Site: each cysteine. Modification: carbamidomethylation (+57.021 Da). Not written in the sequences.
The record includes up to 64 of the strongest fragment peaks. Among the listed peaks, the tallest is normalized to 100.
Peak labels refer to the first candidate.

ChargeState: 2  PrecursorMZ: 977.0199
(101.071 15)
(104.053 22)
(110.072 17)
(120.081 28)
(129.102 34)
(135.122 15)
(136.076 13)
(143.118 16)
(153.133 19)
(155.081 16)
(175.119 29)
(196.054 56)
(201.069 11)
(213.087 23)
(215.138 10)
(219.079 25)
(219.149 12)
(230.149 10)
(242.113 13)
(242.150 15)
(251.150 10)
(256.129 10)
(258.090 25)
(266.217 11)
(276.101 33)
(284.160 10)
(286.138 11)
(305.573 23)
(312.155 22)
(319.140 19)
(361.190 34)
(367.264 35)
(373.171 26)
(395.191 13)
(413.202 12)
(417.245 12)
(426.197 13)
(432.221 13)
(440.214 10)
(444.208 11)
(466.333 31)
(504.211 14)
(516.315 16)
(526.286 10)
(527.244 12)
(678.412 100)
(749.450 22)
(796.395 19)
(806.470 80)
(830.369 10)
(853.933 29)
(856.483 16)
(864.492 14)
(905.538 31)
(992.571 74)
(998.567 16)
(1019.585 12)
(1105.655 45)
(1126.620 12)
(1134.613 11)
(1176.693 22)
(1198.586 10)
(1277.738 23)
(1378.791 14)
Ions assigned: 153.133 (y1 +K[Label:13C(6)]); 266.217 (y2 +L); 367.264 (y3 +T); 466.333 (y4 +V); 678.412 (y6 +PD); 749.450 (y7 +A); 806.470 (y8 +G); 905.538 (y9 +V); 992.571 (y10 +S); 1105.655 (y11 +L); 1176.693 (y12 +A); 1277.738 (y13 +T); 1378.791 (y14 +T); 219.079 (b2 +MS); 276.101 (b3 +G); 504.211 (b5 +ID); 135.122 (y1-H2O); 201.069 (b2-H2O); 258.090 (b3-H2O); 830.369 (b9-H2O); 213.087 (int PD); 215.138 (int TL); 286.138 (int GID); 312.155 (int PDV); 373.171 (int SGID); 413.202 (int PDVT); 526.286 (int PDVTL); 104.053 (immonium M)
Matches:
- MSGIDATTALSVGAPDVTLK[Label:13C(6)]: 99%
Formula: C77[13C]6H143N21O30S
Theoretical neutral mass: 1952.0232 Da
Error: +1.1 ppm
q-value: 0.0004
Species: Mus musculus
Precursor neutral mass: 1952.025 Da
Order not shown by the fragments: M1-S2, I4-D5, P15-D16

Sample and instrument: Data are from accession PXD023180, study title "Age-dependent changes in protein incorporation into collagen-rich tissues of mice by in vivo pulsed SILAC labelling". The biological material was derived from Mus musculus. Enzyme: trypsin. The spectra were recorded with HCD fragmentation.